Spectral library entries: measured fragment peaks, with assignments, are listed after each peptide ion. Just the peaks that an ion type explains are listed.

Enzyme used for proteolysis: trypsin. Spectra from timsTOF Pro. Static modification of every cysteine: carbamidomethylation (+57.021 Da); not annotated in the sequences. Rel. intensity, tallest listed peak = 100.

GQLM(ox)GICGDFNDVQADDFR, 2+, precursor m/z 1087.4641
322.184 1 y2
552.239 2 y4
552.314 1 b6-CH4SO
616.307 6 b6
623.273 3 y5
751.332 5 y6
776.336 3 b7
850.396 2 y7
938.390 2 y16(2+)
965.425 2 y8
1558.624 3 y13
1988.838 5 y17
2173.912 100 precursor
Reliability: firm, 99%

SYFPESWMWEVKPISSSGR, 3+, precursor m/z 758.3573
223.106 2 a2
251.098 1 b2
406.202 3 y4
461.198 2 int. FPES
493.228 2 y5
623.325 4 y11(2+)
631.250 5 int. PESWM
703.368 27 y7
752.692 2 precursor-NH3(3+)
817.335 4 int. PESWMW
831.464 10 y8
880.917 2 y15-H2O(2+)
930.533 8 y9
1059.577 5 y10
1245.646 4 y11
1376.693 10 y12
1562.762 7 y13
1649.805 17 y14
1778.844 12 y15
1875.894 100 y16
2022.968 44 y17
Reliability: firm, 99%